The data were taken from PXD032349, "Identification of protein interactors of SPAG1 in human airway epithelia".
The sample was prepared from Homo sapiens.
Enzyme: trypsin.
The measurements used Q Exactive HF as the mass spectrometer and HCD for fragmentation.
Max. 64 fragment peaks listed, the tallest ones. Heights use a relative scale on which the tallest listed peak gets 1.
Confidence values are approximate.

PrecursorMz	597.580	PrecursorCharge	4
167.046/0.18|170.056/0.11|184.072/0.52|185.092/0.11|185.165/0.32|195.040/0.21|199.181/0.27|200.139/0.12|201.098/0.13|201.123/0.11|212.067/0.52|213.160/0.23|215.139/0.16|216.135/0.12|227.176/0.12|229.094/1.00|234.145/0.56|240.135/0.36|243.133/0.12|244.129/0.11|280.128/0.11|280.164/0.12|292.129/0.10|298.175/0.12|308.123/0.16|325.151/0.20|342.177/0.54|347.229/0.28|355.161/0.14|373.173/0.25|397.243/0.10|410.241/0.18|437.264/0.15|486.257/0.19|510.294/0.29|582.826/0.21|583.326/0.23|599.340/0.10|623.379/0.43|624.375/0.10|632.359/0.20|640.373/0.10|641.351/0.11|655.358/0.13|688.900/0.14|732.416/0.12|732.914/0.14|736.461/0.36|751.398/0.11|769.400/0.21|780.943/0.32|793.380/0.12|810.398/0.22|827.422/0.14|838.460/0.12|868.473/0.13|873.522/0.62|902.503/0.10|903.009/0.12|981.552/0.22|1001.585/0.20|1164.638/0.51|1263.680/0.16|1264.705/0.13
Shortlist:
- NNLIEKDPSLVYQHLLYLSK | 99%
PTMs: none | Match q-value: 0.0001 | Species: Homo sapiens
Labelled peaks: 229.094 b2 | 873.522 y7 | 234.145 y2 | 342.177 b3 | 212.067 b2-NH3 | 1164.638 y9 | 623.379 y5 | 736.461 y6 | 780.943 y13^2 | 185.165 internal LV-CO | 510.294 y4 | 347.229 y3 | 199.181 internal LI-CO | 373.173 internal EKD | 213.160 internal LV | 583.326 y9^2 isotope | 810.398 b7-NH3 | 582.826 y9^2 | 1001.585 y8 | 632.359 y10^2 | 325.151 b3-NH3 | 486.257 internal IEKD | 215.139 internal IE-CO | 437.264 y7^2 | 732.914 y12^2 isotope | 688.900 y11^2 | 827.422 b7 | 355.161 internal EKD-H2O | 201.098 a2 | 732.416 y12^2 | 298.175 internal PSL | 838.460 y14^2 | 243.133 internal IE | 280.164 internal PSL-H2O | 227.176 internal LI | 903.009 y15^2 isotope | 216.135 y2-H2O | 244.129 internal KD | 201.123 internal SL | 185.092 internal PS | 397.243 internal PSLV | 292.129 internal YQ | 902.503 y15^2